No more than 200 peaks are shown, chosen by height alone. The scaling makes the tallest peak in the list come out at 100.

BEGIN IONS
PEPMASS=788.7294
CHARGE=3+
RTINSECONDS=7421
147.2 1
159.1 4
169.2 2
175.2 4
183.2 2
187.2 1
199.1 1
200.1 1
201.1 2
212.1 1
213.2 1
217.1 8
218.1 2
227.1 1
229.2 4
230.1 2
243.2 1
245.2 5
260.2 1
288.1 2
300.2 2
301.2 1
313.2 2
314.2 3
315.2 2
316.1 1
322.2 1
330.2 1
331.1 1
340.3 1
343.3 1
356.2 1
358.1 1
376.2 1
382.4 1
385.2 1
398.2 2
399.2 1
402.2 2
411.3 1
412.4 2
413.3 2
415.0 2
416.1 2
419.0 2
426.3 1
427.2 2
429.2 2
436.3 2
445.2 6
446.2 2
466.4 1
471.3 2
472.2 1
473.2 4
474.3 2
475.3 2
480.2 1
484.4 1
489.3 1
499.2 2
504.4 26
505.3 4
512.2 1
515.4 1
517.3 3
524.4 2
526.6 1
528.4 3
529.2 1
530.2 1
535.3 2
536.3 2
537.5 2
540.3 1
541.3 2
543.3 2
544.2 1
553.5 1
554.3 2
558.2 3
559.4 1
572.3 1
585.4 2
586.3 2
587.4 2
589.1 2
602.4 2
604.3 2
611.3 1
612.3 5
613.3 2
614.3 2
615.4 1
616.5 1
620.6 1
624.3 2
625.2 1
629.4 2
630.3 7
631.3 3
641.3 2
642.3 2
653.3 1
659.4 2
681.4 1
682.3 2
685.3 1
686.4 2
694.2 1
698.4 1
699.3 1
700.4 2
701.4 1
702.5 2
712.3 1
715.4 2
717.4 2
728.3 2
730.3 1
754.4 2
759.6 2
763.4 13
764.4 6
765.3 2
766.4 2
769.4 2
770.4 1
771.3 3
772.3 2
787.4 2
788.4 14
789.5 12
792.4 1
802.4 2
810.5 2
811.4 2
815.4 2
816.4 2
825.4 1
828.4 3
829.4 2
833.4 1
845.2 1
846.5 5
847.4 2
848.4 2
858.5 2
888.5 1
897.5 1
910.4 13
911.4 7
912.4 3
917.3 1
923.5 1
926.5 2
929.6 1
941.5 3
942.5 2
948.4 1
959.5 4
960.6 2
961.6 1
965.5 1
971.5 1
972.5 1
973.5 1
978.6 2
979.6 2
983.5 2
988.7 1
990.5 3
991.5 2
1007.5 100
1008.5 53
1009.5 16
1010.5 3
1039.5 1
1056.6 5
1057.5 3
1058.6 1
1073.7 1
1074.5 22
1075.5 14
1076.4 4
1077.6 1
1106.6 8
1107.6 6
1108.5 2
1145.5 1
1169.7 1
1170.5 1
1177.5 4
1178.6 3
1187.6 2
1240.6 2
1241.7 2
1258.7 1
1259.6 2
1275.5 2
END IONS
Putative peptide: WTQTLSELDLAVPFC(+125.05)VNFR
Confidence: near certain, 99%
Close rivals: -
PTMs: N-ethylmaleimide on C15
Molecular formula: C109H162N26O31S
Theoretical neutral mass: 2363.1620 Da
Precursor mass error: +1.8 ppm
Organism: Homo sapiens
Residues the ladder does not order: W1-L5, S6-E7, N17-F18
Identified fragments:
- y7, 1007.5
- y7 isotope, 1008.5
- y7^2+, 504.4
- b9, 1074.5
- b9 isotope, 1075.5
- y6, 910.4
- y5, 763.4
- y8, 1106.6
- y6 isotope, 911.4
- b5, 630.3
- y8 isotope, 1107.6
- y5 isotope, 764.4
- b5-18, 612.3
- b7, 846.5
- y9, 1177.5
- b8, 959.5
- y1, 175.2
- y7-17, 990.5
- b5 isotope, 631.3
- b8-18, 941.5
- b7-18, 828.4
- y9 isotope, 1178.6
- y4, 535.3
- b7 isotope, 847.4
- b6-17, 700.4
- y3, 436.3
- b3-18, 398.2
- a5, 602.4
- b8 isotope, 960.6
- b8-18 isotope, 942.5
- y7-17 isotope, 991.5
- b6-17 isotope, 701.4

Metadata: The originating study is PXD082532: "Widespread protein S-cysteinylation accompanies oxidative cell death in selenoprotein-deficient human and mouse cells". The study's record names Homo sapiens and Mus musculus. The study asks whether disrupting selenocysteine metabolism upstream of GPX4 drives oxidative cell death, measuring protein S-cysteinylation. PSTK-knockout human HT-1080 cells and Txnrd1-knockout mouse Pfa1 cells were treated with or without buthionine sulfoximine to deplete glutathione, in the presence of liproxstatin-1, and cysteinylated, NEM-capped and unmodified cysteines were quantified in the same run. Sample details: extract: in-gel tryptic digest. Digest: trypsin. Instrument: Orbitrap Fusion Lumos; fragmentation: HCD. MS2 resolution: low (0.5 m/z tolerance).